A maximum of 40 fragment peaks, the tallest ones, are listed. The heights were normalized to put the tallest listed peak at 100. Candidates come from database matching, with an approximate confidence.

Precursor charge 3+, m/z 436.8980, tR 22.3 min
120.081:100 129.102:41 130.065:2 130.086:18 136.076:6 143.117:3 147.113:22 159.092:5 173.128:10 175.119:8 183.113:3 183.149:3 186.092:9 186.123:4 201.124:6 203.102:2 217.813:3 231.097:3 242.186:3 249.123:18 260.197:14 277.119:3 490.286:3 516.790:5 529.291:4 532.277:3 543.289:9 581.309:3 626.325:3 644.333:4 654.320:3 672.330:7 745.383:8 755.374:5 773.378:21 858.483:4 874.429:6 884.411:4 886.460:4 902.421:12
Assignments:
m/z 147.113: y1 +K
m/z 260.197: y2 +L
m/z 490.286: y4 +TE
m/z 516.790: y9++
m/z 581.309: y10++ +E
m/z 277.119: b2 +FE
m/z 129.102: y1-H2O
m/z 130.086: y1-NH3
m/z 242.186: y2-H2O
m/z 249.123: a2
m/z 203.102: int. TE-CO
m/z 231.097: int. TE
m/z 120.081: Imm-F
ID: FESARLDTELK, probability 0.99
Modified residues: none; Molecular formula: C57H93N15O20; Theoretical neutral mass: 1307.6721 Da; Explained intensity: 60%; Bond coverage: 5 of 10; Source protein: 40S ribosomal protein (AA0117_g11845, A0A177E3R1); Observed mass: 1307.672 Da; Order not shown by the fragments: S3-D7, T8-E9

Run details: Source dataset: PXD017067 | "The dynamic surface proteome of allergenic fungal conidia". Sample conditions: organism: Alternaria alternata; material: resting conidia. The proteins underwent trypsin digestion. Instrument | Q Exactive.